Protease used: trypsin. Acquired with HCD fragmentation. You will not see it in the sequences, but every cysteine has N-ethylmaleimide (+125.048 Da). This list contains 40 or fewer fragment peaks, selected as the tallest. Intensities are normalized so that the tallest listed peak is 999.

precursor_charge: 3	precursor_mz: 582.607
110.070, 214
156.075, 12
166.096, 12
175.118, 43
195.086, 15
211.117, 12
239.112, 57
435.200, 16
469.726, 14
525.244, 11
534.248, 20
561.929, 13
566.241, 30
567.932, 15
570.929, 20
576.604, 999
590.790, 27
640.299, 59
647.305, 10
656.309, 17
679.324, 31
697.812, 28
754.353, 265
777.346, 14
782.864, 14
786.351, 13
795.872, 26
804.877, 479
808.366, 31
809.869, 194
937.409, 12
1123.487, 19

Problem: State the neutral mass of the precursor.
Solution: Take the m/z, subtract 1.00728, multiply what remains by 3, and you get 1744.799 Da.

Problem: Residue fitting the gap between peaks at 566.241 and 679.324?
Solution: Spacing 113.083 -> leucine or isoleucine (L/I), residue mass 113.084.

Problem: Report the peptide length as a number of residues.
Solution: Peptide length = 13 residues.

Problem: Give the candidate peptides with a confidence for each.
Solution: HTLDRWEELMMER - 99%

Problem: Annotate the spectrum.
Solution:
576.604,precursor-H2O^3+
804.877,y12^2+
754.353,y11^2+
110.070,immonium H
640.299,y9^2+
239.112,b2
175.118,y1
808.366,y6
679.324,y5
566.241,y4
697.812,y10^2+
590.790,b9^2+
795.872,y12-H2O^2+
534.248,b8^2+
1123.487,y8
656.309,b10^2+
435.200,y3
777.346,b12-H2O^2+
469.726,b7^2+
786.351,b12^2+
937.409,y7
211.117,a2
525.244,b8-H2O^2+
647.305,b10-H2O^2+

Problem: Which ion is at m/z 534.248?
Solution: The ion b8^2+ accounts for m/z 534.248: the first 8 residues (HTLDRWEE), charge 2+.

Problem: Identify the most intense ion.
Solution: The peak at m/z 576.604 is precursor-H2O^3+: the whole peptide after loss of water.